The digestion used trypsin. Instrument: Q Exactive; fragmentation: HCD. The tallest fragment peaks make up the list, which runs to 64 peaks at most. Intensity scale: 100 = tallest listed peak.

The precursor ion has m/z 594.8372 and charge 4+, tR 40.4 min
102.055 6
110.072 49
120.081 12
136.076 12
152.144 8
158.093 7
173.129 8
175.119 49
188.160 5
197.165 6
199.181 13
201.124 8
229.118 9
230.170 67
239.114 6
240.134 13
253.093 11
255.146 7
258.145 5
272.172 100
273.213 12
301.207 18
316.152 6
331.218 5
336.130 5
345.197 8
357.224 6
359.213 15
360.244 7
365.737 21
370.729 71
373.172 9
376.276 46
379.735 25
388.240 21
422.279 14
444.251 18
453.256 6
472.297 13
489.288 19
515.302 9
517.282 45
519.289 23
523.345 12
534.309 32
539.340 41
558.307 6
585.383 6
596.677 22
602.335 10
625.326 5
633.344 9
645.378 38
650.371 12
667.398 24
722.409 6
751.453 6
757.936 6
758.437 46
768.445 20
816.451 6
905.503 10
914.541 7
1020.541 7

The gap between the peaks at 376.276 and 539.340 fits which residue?
Subtraction gives 163.064, which matches the residue mass of tyrosine (Y) (163.063).

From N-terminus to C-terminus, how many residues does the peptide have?
17 residues long.

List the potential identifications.
ASEK[TMT6plex]LLGSIDIDHTQYK[TMT6plex]
Conf.: 99%
Other candidates: nothing close

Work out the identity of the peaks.
376.276 y1+, 539.340 y2+, 667.398 y3+, 768.445 y4+, 905.503 y5+, 453.256 y5++, 1020.541 y6+, 645.378 b4+, 379.735 b5++, 650.371 y3-NH3+, 444.251 y5-H2O++, 558.307 y7-H2O++, 370.729 b5-H2O++, 240.134 int(LGS-H2O), 258.145 int(LGS), 316.152 int(SID), 373.172 int(GSID), 102.055 E immonium, 110.072 H immonium, 136.076 Y immonium, 230.170 tag ion

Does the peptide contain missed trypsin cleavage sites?
Yes: after K4 (1 in all).

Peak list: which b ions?
b4 and b5.

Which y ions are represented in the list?
y1, y2, y3, y4, y5 and y6.

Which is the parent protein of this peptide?
Myosin-2 (Myh2, G3UW82), residues 748 to 764 (not unique: other genes encoding it, 3).